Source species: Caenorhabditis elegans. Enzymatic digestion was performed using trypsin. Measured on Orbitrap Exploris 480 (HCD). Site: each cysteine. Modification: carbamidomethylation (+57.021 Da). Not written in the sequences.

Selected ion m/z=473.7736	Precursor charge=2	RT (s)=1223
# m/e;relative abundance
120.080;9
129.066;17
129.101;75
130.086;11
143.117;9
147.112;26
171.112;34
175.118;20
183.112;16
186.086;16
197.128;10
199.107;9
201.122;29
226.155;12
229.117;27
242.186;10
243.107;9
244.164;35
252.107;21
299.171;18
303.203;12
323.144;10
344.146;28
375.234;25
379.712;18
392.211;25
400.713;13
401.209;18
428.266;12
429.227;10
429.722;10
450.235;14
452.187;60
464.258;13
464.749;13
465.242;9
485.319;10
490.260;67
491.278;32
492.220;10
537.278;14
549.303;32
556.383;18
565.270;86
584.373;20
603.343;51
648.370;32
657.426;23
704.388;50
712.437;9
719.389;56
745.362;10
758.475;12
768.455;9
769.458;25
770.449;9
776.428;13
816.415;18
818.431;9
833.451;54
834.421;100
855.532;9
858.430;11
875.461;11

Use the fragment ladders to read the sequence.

The precursor is at m/z 473.7736, its charge is 2+, and its neutral mass is 945.533 Da.

y series from the C-terminal end, starting value H2O + H+ (19.018):
y1 147.112: +128.094 = K
y ion 303.203: +156.091 = maybe R, or G + V; order not shown
y ion 450.235: +147.032 = M(+15.99)
y ion 549.303: +99.068 = V
y ion 648.370: +99.067 = V
y ion 776.428: +128.058 = Q
y ion 833.451: +57.023 = G
Spacing between the final y ion and MH+: 113.09 = L/I

Stepping through the b ions from the N-terminus, beginning from a proton (1.007):
b2 171.112: +170.105 = maybe A + V, or G + L/I; order not shown
b3 299.171: +128.059 = Q

That gives LGQVVM(ox)[156.091 Da]K; these steps do not settle the rest. Leu and Ile weigh the same, so both are written L.

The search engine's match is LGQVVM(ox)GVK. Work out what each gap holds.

GV weighs 156.090, for the gap of 156.091.
Calculated mass 945.532 Da; observed 945.533 Da.

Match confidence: 99%
Matched peaks: y(1)-H2O 129.10, y(8) 833.45, b(2) 171.11, y(6) 648.37, y(5) 549.30, y(1) 147.11, y(6)-CH4SO 584.37, b(3) 299.17, y(8)-NH3 816.42, y(4) 450.24, y(7) 776.43, y(3) 303.20, y(1)-NH3 130.09, a(2) 143.12